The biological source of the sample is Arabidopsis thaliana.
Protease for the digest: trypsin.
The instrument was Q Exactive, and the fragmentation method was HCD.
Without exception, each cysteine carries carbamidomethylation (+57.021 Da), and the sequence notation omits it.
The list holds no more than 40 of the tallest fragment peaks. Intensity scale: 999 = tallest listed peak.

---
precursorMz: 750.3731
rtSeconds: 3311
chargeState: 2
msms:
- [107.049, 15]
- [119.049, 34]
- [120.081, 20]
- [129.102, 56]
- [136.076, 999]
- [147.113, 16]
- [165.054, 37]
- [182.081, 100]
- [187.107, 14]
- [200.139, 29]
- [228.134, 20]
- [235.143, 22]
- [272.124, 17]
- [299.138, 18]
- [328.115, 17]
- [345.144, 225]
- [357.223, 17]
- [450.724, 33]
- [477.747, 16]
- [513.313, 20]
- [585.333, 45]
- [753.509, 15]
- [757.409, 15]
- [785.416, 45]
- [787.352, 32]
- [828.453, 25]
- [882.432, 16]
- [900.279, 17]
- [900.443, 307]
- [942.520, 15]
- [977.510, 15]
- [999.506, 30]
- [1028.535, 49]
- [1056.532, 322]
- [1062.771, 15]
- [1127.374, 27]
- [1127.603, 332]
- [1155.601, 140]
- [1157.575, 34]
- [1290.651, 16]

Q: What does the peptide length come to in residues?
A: Residues: 13.

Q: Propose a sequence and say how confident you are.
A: ISRVEAEDVGVYY, almost certain, 99%

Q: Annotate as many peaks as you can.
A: 136.076 immonium Y | 182.081 y1 | 272.124 internal DVG | 345.144 y2 | 357.223 b3 | 450.724 b8^2+ | 585.333 b5 | 785.416 b7 | 882.432 b8-H2O | 900.443 b8 | 999.506 b9 | 1028.535 a10 | 1056.532 b10 | 1127.603 a11 | 1155.601 b11

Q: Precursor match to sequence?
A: The error is +0.8 ppm relative to the theoretical m/z of 750.3725.

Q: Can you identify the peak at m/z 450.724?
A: The ion observed at m/z 450.724 is b8^2+. It represents the first 8 residues (ISRVEAED), charge 2+.

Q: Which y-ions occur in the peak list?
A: y1 and y2.